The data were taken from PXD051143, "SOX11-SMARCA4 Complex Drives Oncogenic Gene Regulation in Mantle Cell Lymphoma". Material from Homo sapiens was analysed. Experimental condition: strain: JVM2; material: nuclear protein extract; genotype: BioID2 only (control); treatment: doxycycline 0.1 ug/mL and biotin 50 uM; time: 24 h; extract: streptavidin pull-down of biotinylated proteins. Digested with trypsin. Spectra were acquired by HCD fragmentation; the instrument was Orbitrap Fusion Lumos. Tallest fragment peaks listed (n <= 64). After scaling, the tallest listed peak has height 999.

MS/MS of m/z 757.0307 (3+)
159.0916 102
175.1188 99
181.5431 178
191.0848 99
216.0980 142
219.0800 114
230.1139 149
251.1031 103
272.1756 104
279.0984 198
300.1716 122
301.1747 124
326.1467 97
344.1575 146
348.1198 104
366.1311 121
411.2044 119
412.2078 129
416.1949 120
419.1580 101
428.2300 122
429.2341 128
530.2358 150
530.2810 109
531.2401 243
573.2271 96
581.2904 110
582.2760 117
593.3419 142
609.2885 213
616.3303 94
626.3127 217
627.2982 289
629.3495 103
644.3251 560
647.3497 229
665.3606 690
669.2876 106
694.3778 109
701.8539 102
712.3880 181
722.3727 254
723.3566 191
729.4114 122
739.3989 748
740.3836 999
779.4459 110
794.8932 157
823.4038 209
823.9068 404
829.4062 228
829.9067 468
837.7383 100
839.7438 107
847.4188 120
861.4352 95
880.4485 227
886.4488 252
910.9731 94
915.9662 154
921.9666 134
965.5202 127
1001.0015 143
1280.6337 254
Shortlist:
1) M[Oxidation]ATEVAADALGEEWK[Carboxymethyl]GYVVR, probability 40%
Peak annotations: 159.0916 is imm. W | 175.1188 is y1 | 191.0848 is a2 | 219.0800 is b2 | 530.2358 is b5-H2O | 593.3419 is y5 | 626.3127 is b7-CH4SO | 779.4459 is y6 | 861.4352 is y15²⁺ | 910.9731 is y16²⁺ | 965.5202 is y7 | 1280.6337 is y10